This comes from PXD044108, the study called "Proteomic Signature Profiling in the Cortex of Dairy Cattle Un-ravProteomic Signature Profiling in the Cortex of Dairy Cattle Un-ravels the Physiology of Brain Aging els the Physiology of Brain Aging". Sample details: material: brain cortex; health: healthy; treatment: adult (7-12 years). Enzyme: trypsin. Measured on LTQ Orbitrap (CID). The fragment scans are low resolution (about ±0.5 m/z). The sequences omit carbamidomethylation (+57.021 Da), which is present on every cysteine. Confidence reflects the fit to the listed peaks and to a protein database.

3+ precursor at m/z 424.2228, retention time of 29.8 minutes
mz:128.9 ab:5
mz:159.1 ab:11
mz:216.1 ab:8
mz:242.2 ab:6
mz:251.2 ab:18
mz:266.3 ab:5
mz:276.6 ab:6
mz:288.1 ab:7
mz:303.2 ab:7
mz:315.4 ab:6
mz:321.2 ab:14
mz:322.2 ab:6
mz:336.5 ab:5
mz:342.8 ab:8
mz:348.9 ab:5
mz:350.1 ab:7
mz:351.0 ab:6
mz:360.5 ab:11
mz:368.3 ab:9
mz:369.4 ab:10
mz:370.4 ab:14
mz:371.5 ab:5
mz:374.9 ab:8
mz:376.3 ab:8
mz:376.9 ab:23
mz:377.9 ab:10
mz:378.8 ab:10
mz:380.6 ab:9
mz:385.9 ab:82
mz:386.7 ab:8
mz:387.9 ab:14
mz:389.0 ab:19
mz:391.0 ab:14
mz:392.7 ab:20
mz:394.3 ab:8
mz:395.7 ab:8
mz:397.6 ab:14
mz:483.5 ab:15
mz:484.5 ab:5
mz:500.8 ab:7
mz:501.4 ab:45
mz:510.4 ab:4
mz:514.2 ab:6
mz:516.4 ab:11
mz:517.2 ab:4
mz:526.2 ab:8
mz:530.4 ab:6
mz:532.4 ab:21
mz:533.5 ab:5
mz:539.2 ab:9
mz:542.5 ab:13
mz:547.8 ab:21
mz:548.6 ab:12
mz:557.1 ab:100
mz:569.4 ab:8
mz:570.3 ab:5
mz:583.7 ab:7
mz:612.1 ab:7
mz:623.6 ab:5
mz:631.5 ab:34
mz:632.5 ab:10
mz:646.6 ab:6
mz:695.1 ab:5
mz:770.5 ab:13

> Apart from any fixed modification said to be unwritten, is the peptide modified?
Nope.

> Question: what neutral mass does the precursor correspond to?
Take the m/z, subtract 1.00728, multiply what remains by 3, and you get 1269.647 Da.

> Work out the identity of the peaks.
y3 +GAR 303.2, y5 +PT 501.4, y5++ 251.2, y11++ 557.1, b2 +SA 159.1, b7++ 321.2, b8 +E 770.5, b8++ 385.9, b8-H2O++ 376.9

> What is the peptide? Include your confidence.
- SASRPAAEPTGAR (very high, 99%)

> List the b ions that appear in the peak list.
b2, b7 and b8.